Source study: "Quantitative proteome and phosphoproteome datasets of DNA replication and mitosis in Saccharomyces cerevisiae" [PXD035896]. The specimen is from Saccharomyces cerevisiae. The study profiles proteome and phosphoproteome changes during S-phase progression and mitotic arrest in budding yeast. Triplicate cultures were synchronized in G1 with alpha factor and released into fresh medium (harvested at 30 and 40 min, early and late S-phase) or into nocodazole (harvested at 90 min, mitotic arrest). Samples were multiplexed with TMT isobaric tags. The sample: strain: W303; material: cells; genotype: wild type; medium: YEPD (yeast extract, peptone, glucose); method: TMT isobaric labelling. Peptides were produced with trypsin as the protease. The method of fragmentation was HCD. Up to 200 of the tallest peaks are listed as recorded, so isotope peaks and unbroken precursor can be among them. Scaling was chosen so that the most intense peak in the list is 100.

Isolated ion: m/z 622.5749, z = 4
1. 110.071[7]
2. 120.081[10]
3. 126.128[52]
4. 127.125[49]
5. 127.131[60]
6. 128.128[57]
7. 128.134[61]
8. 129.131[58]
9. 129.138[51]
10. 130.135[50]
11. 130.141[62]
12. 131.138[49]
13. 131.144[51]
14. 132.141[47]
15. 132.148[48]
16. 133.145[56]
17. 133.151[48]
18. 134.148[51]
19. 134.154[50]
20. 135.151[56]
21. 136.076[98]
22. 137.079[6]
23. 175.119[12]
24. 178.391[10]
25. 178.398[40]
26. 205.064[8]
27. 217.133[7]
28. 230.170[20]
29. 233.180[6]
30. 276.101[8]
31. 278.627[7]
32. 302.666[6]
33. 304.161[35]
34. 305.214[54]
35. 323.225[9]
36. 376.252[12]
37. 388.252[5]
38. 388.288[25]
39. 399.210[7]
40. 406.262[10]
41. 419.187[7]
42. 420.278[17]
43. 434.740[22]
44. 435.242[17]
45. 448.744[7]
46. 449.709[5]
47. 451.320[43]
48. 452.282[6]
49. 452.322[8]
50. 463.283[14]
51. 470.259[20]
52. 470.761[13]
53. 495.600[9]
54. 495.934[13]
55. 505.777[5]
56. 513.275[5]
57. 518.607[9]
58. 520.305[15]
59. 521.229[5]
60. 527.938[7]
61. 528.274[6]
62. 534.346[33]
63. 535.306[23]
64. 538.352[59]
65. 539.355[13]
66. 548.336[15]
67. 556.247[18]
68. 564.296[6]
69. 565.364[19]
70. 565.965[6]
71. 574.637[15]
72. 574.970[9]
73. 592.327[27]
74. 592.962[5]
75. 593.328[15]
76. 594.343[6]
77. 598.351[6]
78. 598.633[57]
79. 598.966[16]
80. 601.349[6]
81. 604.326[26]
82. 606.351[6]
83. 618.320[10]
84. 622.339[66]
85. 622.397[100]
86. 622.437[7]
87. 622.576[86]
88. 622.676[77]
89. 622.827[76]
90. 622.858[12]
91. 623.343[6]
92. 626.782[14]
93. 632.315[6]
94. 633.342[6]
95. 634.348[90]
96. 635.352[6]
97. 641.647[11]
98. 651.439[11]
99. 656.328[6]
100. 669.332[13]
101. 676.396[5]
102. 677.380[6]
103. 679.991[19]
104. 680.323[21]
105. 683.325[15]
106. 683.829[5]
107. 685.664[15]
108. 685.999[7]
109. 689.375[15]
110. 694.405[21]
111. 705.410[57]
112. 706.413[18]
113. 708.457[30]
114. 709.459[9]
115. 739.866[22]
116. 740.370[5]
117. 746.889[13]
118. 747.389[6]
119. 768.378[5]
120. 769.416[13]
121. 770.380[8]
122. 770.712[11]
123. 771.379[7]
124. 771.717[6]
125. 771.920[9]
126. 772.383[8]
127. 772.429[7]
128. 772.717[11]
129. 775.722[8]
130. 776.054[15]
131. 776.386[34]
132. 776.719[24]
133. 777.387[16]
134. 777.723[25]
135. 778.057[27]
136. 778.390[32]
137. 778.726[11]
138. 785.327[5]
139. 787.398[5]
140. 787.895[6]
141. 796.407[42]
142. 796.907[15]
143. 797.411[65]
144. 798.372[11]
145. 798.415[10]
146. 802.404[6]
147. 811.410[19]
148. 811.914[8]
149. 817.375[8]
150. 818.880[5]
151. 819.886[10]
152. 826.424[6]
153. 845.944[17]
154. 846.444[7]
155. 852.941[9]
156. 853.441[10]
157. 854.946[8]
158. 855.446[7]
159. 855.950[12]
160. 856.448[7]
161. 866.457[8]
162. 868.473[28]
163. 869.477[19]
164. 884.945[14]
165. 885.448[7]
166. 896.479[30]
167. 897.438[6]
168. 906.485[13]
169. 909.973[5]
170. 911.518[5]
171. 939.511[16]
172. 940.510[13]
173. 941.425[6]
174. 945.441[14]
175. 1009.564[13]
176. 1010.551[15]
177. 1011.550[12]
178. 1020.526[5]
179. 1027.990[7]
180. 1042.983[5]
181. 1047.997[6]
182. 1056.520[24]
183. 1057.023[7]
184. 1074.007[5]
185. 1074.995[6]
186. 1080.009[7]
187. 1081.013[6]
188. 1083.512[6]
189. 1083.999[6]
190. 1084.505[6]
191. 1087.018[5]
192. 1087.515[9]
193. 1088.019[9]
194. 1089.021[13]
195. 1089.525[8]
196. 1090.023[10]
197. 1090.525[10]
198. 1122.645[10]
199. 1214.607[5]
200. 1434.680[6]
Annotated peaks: 175.12 y1+, 304.16 y2+, 419.19 y3+, 556.25 y4+, 278.63 y4++, 669.33 y5+, 798.37 y6+, 945.44 y7+, 689.38 y8++, 746.89 y9++, 811.41 y10++, 884.95 y11++, 406.26 b1+, 535.31 b2+, 866.46 b5+, 771.92 b8++, 909.97 b10++, 802.40 y10-H2O++, 604.33 b3-H2O+, 594.34 a3+, 618.32 p-NH3++++, 622.58 p++++, 110.07 H immonium, 120.08 F immonium, 305.21 intact tag, 126.13 reporter, 127.13 reporter, 127.13 reporter, 128.13 reporter, 128.13 reporter, 129.13 reporter, 129.14 reporter, 130.14 reporter, 130.14 reporter, 131.14 reporter, 131.14 reporter, 132.14 reporter, 132.15 reporter, 133.15 reporter, 133.15 reporter, 134.15 reporter, 134.15 reporter, 135.15 reporter, 622.83 p++++ iso1, 747.39 y9++ iso1, 772.43 b8++ iso1, 811.91 y10++ iso1, 885.45 y11++ iso1
Peptide call: (+304.21)-TESPFEDK(+304.21)FEIHDER
Confidence: probable, 90%
Lower-ranked matches: n/a
Chemical formula: C98[13C]14H169N23[15N]4O36; Monoisotopic mass: 2486.2575 Da; Share of listed intensity explained: 39%; Source protein: Protein OPY2 (OPY2, Q06810); Taxon: Saccharomyces cerevisiae; Observed mass: 2486.270 Da